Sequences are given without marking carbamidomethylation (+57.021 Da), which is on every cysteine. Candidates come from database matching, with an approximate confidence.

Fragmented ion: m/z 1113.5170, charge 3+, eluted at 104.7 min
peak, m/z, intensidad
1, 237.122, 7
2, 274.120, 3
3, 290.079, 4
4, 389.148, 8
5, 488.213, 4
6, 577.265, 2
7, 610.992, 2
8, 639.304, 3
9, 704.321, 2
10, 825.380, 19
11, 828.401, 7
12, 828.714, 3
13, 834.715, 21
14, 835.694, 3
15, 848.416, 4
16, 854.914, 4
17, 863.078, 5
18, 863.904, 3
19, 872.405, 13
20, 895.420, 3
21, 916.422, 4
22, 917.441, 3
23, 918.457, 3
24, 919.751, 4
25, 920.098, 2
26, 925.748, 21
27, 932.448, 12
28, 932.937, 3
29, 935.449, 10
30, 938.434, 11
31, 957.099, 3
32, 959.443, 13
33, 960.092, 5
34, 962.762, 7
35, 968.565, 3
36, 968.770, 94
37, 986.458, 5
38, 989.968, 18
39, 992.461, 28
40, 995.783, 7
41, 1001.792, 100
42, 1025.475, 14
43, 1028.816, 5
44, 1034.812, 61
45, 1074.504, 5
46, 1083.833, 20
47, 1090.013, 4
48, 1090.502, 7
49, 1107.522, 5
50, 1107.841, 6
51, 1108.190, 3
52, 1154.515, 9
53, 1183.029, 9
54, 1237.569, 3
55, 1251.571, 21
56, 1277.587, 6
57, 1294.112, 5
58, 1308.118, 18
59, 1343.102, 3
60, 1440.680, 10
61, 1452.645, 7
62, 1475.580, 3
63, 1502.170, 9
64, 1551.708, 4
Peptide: YAGREISASPSTGYKSAHDAEEGHICEVVFA [very strong, 99%]
Modified residues: only the fixed ones | Chemical formula: C144H216N40O50S | Theoretical neutral mass: 3337.5310 Da | Precursor error: -0.5 ppm | Share of listed intensity explained: 30% | Bonds covered: 17 of 30 | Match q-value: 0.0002 | Measured neutral mass: 3337.529 Da | Order taken from the database: Y1-E5, I6-A8, P10-G13, K15-S16, A17-H18, C26-E27, F30-A31
Interpreted peaks: 237.12 [y2+], 274.12 [b3-H2O+], 389.15 [int. CEV], 488.21 [int. CEVV], 577.27 [b5+], 639.30 [b13++], 828.40 [b16++], 848.42 [b8+], 854.91 [b17-H2O++], 917.44 [b9-H2O+], 932.45 [b18++], 935.45 [b9+], 989.97 [b19++], 1025.48 [b20++], 1090.01 [b21++], 1107.52 [prec-H2O+++], 1107.84 [prec-NH3+++], 1154.52 [b22++], 1183.03 [b23++], 1237.57 [y23-NH3++], 1251.57 [b24++], 1277.59 [b13+], 1308.12 [b25++], 1440.68 [b14+], 1452.65 [b27++], 1502.17 [b28++], 1551.71 [b29++]

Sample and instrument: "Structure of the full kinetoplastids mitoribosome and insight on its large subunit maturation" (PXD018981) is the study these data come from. Organisms in this study: Leishmania tarentolae and Trypanosoma cruzi cruzi. The digest was prepared with trypsin. The experiment used Q Exactive as its mass spectrometer.